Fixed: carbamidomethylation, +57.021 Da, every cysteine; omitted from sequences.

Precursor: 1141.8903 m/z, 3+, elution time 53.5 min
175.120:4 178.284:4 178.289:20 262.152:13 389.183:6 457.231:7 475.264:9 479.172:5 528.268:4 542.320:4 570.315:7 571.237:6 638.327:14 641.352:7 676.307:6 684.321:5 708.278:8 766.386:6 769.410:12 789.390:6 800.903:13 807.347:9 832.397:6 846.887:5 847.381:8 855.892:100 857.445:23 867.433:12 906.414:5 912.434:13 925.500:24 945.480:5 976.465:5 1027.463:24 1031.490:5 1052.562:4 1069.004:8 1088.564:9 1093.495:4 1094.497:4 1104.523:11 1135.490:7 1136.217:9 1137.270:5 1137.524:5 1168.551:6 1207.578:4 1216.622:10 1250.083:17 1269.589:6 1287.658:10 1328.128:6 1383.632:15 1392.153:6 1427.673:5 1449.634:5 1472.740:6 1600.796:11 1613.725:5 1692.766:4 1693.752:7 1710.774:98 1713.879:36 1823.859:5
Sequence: LLDDIAQGVYQAGQQIPTENELCTQYNVSR
Confidence: confident, 99%
Chemical formula: C146H231N41O52S | Monoisotopic mass: 3422.6412 Da | Precursor mass error: +2.3 ppm | Share of listed intensity explained: 79% | Protein: Probable fructoselysine utilization operon transcriptional repressor (frlR, Q8X835) | Location: 20-49 | Protein's organism: Escherichia coli | Residues the ladder does not order: L1-D4, G8-V9, G13-Q14, T18-E19, E21-L22, N27-V28
Marked peaks:
- y14++, 855.892
- y14, 1710.774
- b16, 1713.879
- b9, 925.500
- y8, 1027.463
- y21++, 1250.083
- y11, 1383.632
- y5, 638.327
- y15++, 912.434
- y2, 262.152
- b7, 769.410
- y7, 867.433
- b15, 1600.796
- y19++, 1104.523
- b12, 1287.658
- b11, 1216.622
- y4, 475.264
- prec-NH3+++, 1136.217
- b10, 1088.564
- y18++, 1069.004
- y14-NH3++, 847.381
- y14-NH3, 1693.752
- b4, 457.231
- b6, 641.352
- b5, 570.315
- y20++, 1168.551
- y6, 766.386
- b14, 1472.740
- y10, 1269.589
- int. PTENE, 571.237
- y24++, 1392.153
- y23++, 1328.128
- y14-H2O++, 846.887
- y17-H2O++, 1031.490
- y15, 1823.859
- int. PTENEL, 684.321
- y16++, 976.465
- y25++, 1427.673
- y13, 1613.725
- a5, 542.320
- y1, 175.120
- y14-H2O, 1692.766

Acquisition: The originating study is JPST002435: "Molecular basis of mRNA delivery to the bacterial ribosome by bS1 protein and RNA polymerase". The sample is from Escherichia coli. Recorded for this sample: fraction: peptide SEC fraction 6. Proteins were subjected to digestion with trypsin. The instrument was Orbitrap Fusion Lumos, and the fragmentation method was HCD.